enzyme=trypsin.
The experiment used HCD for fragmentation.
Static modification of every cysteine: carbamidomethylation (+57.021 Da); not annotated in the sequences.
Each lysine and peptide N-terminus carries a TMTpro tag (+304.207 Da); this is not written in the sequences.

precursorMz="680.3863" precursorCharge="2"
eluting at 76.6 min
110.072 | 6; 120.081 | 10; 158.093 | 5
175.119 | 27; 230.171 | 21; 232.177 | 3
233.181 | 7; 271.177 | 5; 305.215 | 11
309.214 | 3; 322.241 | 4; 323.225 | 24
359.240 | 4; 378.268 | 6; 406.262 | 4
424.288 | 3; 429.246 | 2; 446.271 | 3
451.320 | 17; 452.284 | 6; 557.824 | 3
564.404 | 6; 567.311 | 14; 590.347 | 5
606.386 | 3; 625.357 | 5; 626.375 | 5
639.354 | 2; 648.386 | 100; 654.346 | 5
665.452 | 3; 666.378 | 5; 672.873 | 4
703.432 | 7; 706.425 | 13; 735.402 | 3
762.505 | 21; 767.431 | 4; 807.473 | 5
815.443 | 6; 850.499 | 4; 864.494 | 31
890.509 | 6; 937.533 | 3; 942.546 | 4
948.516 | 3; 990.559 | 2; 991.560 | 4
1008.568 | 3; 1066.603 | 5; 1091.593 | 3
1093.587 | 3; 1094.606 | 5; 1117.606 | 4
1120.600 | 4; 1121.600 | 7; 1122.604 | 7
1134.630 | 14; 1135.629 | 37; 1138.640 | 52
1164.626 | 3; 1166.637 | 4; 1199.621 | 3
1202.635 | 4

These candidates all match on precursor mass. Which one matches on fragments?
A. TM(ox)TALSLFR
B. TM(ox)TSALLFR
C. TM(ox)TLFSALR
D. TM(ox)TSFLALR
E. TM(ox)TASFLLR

Candidate C, TM(ox)TLFSALR. Matched b and y ions stand at 5 for A, 5 for B, 8 for C, 6 for D and 5 for E.

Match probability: 99%
Labelled peaks: y1 175.12, y3 359.24, y4 446.27, y6 706.43, y7 807.47, b1 406.26, b3 654.35, b4 767.43, y1-NH3 158.09, y2-NH3 271.18, y4-NH3 429.25, y8-CH4SO 890.51, b3-CH4SO 590.35, b4-CH4SO 703.43, b5-CH4SO 850.50, b6-CH4SO 937.53, b7-CH4SO 1008.57, a1 378.27, precursor-CH4SO^2+ 648.39, imm F 120.08, whole tag 305.22